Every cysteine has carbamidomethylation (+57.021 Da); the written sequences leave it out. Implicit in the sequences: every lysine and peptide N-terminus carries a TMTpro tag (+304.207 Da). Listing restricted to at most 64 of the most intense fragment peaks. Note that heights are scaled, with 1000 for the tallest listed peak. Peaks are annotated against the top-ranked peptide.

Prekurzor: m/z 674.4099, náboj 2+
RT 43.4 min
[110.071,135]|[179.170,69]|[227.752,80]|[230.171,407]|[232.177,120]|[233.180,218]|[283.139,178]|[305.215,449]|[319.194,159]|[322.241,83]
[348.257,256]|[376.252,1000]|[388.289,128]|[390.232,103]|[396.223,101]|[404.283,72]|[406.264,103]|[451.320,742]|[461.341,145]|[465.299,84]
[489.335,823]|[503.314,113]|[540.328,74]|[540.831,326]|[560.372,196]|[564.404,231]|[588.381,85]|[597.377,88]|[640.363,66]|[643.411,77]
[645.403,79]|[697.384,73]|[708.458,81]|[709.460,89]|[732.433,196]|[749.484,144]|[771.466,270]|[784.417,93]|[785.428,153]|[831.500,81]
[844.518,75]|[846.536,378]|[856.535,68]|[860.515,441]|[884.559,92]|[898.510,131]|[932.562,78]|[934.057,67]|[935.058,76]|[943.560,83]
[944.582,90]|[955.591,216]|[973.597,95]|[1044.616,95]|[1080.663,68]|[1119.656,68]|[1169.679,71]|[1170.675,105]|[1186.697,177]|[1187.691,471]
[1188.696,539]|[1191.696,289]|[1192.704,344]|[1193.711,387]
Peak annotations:
* 451.320 = y1 +K
* 564.404 = y2 +L
* 708.458 = y4 +GS
* 406.264 = b1 +T
* 640.363 = b3 +SF
* 697.384 = b4 +G
* 784.417 = b5 +S
* 465.299 = a2
* 305.215 = intact tag
Candidates: {"TSFGSLK": "90%"}
Mods: only the fixed ones
Calculated mass: 1346.8055 Da
Bond coverage: 5 of 6
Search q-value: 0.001
From protein: NADH dehydrogenase [ubiquinone] flavoprotein 1, mitochondrial (NDUFV1, P49821)
Protein's organism: Homo sapiens
Stretches of unproven order: S2-F3

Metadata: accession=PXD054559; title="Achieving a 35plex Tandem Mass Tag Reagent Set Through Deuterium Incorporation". Species: Homo sapiens. Sample conditions: material: cells. The protease here was trypsin. Which fragmentation method? HCD.